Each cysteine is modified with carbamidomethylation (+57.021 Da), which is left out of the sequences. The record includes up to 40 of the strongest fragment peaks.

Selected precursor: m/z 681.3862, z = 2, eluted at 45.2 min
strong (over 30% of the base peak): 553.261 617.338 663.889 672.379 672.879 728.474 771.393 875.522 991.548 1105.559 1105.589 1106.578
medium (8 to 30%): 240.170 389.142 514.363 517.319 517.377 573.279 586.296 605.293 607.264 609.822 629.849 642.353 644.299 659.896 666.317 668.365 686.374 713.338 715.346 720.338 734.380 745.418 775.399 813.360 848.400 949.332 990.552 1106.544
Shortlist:
#1 KKDDFVDLLLR (secure, 99%)
Mods: none; Elemental formula: C62H104N16O18; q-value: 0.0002
Peak assignments: 617.338 = y10²⁺ | 1105.589 = y9 | 672.879 = prec-NH3²⁺ | 672.379 = prec-H2O²⁺ | 875.522 = y7 | 991.548 = y8 isotope | 990.552 = y8 | 848.400 = b7 | 240.170 = b2-NH3 | 514.363 = y4

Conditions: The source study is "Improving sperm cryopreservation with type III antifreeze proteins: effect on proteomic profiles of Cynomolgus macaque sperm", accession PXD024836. The sample: organism: Macaca fascicularis; material: sperm. enzyme=trypsin. Instrument = timsTOF Pro.